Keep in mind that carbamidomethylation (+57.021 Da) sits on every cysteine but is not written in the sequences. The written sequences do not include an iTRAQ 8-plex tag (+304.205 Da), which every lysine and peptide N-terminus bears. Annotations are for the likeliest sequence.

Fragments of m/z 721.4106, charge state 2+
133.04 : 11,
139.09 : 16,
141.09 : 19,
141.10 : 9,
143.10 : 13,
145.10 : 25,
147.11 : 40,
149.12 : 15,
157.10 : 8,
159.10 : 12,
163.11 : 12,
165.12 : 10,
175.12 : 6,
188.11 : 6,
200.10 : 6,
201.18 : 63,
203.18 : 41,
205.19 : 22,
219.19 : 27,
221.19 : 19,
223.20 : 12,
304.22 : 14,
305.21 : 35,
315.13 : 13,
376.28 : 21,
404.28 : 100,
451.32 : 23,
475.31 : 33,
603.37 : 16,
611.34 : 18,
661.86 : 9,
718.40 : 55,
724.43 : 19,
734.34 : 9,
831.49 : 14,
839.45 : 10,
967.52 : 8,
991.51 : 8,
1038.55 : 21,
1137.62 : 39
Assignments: 451.32 = y1+ | 611.34 = y2+ | 724.43 = y3+ | 839.45 = y4+ | 967.52 = y5+ | 1038.55 = y6+ | 404.28 = b1+ | 475.31 = b2+ | 603.37 = b3+ | 718.40 = b4+ | 831.49 = b5+ | 991.51 = b6+ | 376.28 = a1+ | 200.10 = int. AQ | 133.04 = imm(C(cam)) | 305.21 = cleaved tag
Candidates:
* VAQDLCK (confidence 0.90)
Formula: C48[13C]14H108N16[15N]2O18S
Precursor error: -10.6 ppm
Matched intensity: 46%
Bond coverage: 6 of 6
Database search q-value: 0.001
Order not fixed by the main ion series: none

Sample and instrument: Taxon: Capra hircus. Experimental condition: strain: Anhui white goat; material: ovary; itraq mix: prepubertal and pubertal ovaries. The digestion used trypsin. Data were collected on Q Exactive HF.